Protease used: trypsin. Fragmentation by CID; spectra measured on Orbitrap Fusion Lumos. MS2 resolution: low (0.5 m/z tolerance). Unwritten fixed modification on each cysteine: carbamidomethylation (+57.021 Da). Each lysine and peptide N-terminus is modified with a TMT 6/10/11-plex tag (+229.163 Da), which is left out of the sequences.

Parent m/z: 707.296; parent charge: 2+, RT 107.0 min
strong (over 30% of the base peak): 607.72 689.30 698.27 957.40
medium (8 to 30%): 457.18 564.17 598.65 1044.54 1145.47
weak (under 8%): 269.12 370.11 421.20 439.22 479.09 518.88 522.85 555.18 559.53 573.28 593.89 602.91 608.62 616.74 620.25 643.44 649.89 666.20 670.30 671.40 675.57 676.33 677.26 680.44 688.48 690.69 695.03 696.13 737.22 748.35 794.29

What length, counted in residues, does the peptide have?
Number of residues: 10.

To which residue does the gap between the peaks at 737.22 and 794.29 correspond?
The interval measures 57.07 and matches glycine (G), residue mass 57.02.

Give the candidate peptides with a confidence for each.
M[+15.9949]CEAGYSTSY
Estimated probability: 99%

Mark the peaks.
269.12 → y2+
370.11 → y3+
439.22 → y4-H2O+
457.18 → y4+
620.25 → y5+
666.20 → b3+
677.26 → y6+
698.27 → prec-H2O++
737.22 → b4+
748.35 → y7+
794.29 → b5+
957.40 → b6+
1044.54 → b7+
1145.47 → b8+

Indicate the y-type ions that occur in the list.
y2, y3, y4, y5, y6 and y7.

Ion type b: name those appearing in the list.
b3, b4, b5, b6, b7 and b8.

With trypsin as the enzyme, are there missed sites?
No, none.

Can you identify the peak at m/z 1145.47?
m/z 1145.47 is assigned as b8+, that is, the first 8 residues (MCEAGYST), charge 1+.